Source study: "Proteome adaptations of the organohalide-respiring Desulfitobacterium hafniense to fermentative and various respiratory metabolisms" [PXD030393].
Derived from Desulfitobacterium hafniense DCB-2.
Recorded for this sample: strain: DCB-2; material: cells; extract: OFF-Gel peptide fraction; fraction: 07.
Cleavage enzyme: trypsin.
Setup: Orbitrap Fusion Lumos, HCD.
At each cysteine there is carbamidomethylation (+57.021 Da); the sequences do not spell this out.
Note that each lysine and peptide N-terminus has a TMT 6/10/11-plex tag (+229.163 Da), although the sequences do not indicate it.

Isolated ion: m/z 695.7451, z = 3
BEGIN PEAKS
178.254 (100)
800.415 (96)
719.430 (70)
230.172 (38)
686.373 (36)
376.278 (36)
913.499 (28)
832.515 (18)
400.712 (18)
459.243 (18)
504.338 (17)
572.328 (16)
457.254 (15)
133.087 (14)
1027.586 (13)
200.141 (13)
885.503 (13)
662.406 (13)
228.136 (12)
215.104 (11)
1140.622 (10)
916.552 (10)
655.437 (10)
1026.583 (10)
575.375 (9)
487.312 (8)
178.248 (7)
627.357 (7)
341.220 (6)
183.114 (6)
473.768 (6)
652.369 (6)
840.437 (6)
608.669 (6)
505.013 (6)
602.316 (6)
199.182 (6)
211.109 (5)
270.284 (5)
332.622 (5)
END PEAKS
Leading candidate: NDLNNILNLIGSAQK - 99%
Mods: only the fixed ones; Molecular formula: C85[13C]8H159N23[15N]2O28; Error: +6.7 ppm; Bond coverage: 13 of 14; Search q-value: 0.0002; Protein's organism: Desulfitobacterium hafniense
Fragment matches: 800.415: b(5)+, 719.430: y(5)+, 230.172: intact tag, 686.373: b(4)+, 376.278: y(1)+, 913.499: b(6)+, 832.515: y(6)+, 459.243: b(2)+, 504.338: y(2)+, 572.328: b(3)+, 200.141: int(LN-CO), 885.503: a(6)+, 662.406: y(4)+, 228.136: int(LN), 1140.622: b(8)+, 1026.583: b(7)+, 575.375: y(3)+, 487.312: y(2)-NH3+, 341.220: int(NIL)